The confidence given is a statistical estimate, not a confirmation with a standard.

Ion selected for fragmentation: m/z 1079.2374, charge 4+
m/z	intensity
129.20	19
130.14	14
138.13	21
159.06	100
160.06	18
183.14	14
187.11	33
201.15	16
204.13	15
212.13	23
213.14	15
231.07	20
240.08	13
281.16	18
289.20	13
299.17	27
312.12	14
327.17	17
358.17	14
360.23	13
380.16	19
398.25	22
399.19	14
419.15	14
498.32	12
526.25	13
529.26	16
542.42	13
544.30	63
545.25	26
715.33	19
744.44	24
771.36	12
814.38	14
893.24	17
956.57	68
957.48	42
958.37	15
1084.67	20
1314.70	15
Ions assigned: nothing assigned
Call: no confident match

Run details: This sample is of Mus musculus origin. MS/MS acquired on Orbitrap Fusion Lumos. Fragment tolerance: 0.5 m/z.